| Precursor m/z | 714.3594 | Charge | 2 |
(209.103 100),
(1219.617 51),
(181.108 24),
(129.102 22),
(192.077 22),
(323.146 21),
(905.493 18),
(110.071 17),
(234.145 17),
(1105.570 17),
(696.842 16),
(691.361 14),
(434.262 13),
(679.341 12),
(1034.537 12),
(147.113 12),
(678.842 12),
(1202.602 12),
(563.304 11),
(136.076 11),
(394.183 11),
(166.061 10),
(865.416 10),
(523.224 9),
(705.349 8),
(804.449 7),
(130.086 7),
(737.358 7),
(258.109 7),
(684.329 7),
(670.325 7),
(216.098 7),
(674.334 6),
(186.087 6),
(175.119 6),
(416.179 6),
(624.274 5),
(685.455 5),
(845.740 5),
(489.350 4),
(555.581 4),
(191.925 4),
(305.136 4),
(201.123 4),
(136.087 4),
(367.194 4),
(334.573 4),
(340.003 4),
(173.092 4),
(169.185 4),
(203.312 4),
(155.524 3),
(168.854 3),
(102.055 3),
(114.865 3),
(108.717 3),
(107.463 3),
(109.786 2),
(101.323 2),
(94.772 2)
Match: AHNAETIQESLSK
Certainty: high
Modifications: none | Chemical formula: C59H98N18O23 | Calculated mass: 1426.7052 Da | Error: -0.7 ppm | Intensity explained: 75%
Peaks accounted for:
102.055  imm E
110.071  imm H
129.102  y1-H2O
130.086  y1-NH3
147.113  y1
181.108  a2
186.087  int(NA)
201.123  int(SL)
209.103  b2
234.145  y2
258.109  int(QE)
305.136  b3-H2O
323.146  b3
394.183  b4
416.179  int(NAET)
434.262  y4
523.224  b5
563.304  y5
624.274  b6
670.325  y12-NH3^2+
674.334  y6-NH3
678.842  y12^2+
679.341  y12^2+ isotope
691.361  y6
705.349  prec-H2O^2+
737.358  b7
804.449  y7
865.416  b8
905.493  y8
1034.537  y9
1105.570  y10
1219.617  y11

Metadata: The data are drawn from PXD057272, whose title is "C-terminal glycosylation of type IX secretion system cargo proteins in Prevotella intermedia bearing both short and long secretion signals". The material is from Prevotella intermedia ATCC 25611 = DSM 20706. Recorded for this sample: strain: ATCC 25611; medium: brain-heart infusion and tryptic soy broth with hemin, vitamin K and cysteine; time: 24 h growth. Digestion of the proteins employed trypsin. The experiment used Orbitrap Fusion Lumos as its mass spectrometer.